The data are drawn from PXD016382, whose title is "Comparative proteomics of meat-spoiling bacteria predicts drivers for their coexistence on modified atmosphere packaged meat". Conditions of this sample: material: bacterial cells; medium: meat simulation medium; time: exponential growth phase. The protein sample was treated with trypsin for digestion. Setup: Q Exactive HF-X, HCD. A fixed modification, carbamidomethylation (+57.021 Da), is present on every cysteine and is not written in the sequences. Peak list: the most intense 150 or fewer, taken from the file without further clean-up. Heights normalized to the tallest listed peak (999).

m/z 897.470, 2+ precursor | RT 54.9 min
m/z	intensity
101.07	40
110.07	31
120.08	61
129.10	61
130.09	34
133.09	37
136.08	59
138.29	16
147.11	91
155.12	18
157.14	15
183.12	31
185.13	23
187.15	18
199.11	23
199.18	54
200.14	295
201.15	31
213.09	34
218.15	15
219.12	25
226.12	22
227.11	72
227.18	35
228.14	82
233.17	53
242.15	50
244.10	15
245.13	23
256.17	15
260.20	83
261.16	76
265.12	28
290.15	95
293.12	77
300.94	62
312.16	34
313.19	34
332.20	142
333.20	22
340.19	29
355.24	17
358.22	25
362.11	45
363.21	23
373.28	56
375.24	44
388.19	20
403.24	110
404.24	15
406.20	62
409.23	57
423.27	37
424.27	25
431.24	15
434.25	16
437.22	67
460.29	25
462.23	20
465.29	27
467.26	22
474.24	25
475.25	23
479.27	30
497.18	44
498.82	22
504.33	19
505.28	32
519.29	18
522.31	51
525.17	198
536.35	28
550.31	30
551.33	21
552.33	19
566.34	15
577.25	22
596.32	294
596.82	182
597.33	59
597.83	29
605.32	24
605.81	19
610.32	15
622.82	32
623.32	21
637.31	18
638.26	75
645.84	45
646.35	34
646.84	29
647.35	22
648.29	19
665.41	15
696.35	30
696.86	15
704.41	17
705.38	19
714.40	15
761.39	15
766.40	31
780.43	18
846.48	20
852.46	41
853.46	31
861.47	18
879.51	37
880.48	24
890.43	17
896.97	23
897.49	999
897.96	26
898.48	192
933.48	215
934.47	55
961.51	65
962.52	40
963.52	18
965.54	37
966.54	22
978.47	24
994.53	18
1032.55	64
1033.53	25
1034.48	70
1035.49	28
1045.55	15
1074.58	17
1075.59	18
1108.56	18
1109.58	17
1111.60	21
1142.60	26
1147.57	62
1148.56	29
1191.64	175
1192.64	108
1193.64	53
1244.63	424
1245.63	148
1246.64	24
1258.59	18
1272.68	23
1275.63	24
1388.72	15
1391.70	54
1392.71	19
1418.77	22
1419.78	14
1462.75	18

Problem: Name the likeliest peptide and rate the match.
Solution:
* IFAAFPDVPSSSDIATR: high

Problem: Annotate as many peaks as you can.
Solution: {"120.08": "F immonium", "233.17": "a2", "261.16": "b2", "290.15": "internal FAA", "312.16": "internal PDV", "332.20": "b3", "333.20": "b3 13C", "375.24": "a4", "403.24": "b4", "404.24": "b4 13C", "437.22": "internal FAAF", "460.29": "y4", "522.31": "a5", "550.31": "b5", "622.82": "y12++", "623.32": "y12++ 13C", "696.35": "y13++", "696.86": "y13++ 13C", "861.47": "b8", "933.48": "y9", "934.47": "y9 13C", "1032.55": "y10", "1045.55": "b10", "1147.57": "y11", "1244.63": "y12", "1245.63": "y12 13C", "1246.64": "y12 13C2", "1391.70": "y13", "1392.71": "y13 13C", "1462.75": "y14"}
Further peaks fit a co-eluting peptide: EYIIQLGSELANEDAK [z=2] - y1 147.11, y2 218.15, b2 293.12, b3 406.20, y4 462.23, b4 519.29, b5 647.35, b9 1033.53